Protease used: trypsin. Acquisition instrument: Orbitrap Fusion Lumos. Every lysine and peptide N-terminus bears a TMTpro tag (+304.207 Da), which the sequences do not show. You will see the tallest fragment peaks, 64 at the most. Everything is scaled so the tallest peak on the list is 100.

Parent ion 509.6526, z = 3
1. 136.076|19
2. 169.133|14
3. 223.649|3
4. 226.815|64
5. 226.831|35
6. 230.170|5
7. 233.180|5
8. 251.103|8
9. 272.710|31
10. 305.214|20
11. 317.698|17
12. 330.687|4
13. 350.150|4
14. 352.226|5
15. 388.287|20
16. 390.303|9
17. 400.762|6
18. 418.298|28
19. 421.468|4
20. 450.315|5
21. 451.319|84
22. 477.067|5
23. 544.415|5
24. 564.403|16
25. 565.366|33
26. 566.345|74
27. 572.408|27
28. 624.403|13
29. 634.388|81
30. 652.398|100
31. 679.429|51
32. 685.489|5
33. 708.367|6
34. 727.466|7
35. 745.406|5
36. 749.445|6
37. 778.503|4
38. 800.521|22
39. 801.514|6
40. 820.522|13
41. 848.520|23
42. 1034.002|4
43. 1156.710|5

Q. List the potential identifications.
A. LFSPVIDK
Certainty: very strong

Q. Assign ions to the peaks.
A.
b3	652.398
y1	451.319
b3-H2O	634.388
y2	566.345
y3	679.429
b2	565.366
b1	418.298
b5	848.520
intact tag	305.214
a3	624.403
a5	820.522
a1	390.303
b4	749.445
y4	778.503

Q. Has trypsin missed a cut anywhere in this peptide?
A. It has none.

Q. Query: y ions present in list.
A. y1, y2, y3 and y4.

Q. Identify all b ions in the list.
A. b1, b2, b3, b4 and b5.

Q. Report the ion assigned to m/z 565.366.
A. You are looking at b2 at m/z 565.366, which corresponds to the first 2 residues (LF), charge 1+.